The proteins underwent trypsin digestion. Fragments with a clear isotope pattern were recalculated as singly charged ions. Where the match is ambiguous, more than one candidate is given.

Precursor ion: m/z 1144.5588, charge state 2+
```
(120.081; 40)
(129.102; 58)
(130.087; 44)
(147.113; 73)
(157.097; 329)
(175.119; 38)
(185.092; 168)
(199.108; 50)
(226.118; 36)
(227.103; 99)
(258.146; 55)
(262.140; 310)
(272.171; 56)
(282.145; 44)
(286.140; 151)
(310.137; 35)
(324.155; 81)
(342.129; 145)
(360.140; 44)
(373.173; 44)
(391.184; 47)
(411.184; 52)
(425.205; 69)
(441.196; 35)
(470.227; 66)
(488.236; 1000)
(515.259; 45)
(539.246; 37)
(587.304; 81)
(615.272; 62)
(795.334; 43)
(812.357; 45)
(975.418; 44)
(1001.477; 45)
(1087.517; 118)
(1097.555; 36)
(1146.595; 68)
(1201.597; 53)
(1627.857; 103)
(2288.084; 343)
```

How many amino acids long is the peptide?
Its length is 20 residues.

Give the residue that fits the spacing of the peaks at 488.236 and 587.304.
The residue mass of valine (V) is 99.068, which matches the gap of 99.068.

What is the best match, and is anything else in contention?
SPPETNWYLLSNGELVPEDK (confidence 99%)

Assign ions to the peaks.
y1-H2O 129.102, y1-NH3 130.087, y1 147.113, a2 157.097, b2 185.092, internal PE-CO 199.108, internal PE 227.103, y2 262.140, b3 282.145, internal PPE 324.155, internal PED 342.129, y3-H2O 373.173, y3 391.184, b4 411.184, internal PPET 425.205, internal VPED 441.196, y4-H2O 470.227, y4 488.236, internal PPETN 539.246, y5 587.304, b7-NH3 795.334, b7 812.357, b8 975.418, y10 1087.517, b10 1201.597